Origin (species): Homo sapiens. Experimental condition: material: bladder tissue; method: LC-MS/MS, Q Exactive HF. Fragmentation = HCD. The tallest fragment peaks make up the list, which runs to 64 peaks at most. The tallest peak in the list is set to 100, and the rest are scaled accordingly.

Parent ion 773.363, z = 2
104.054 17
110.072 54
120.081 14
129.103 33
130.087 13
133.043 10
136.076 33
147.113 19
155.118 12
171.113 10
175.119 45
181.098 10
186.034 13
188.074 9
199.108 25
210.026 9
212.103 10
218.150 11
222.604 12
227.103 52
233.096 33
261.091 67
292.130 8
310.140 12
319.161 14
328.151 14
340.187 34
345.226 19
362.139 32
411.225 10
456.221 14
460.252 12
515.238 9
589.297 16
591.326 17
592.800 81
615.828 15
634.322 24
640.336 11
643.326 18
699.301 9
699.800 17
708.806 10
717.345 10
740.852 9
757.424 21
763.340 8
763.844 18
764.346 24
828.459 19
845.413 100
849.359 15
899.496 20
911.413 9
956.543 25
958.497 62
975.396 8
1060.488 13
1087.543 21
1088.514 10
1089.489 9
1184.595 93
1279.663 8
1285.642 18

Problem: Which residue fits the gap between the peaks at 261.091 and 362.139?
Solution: The separation is 101.048, consistent with threonine (T) at residue mass 101.048.

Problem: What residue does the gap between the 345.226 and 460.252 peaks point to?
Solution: The residue matching the gap of 115.026 is aspartate (D), residue mass 115.027.

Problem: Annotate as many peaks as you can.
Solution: imm. M (104.054), int. AV (171.113), y1 (175.119), int. TP-H2O (181.098), int. TP (199.108), int. PE (227.103), a2 (233.096), b2 (261.091), int. ETP-H2O (310.140), int. ETP (328.151), int. PEL (340.187), y3 (345.226), b3 (362.139), int. PELA (411.225), y4 (460.252), y5 (589.297), y11²⁺ (592.800), y12-H2O²⁺ (634.322), y12²⁺ (643.326), y8 (845.413), y9 (958.497), y10 (1087.543), y11 (1184.595), y12 (1285.642)

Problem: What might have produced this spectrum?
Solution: METPELAGQEDAVR
Probability correct: 0.99
Lower-ranked matches: none close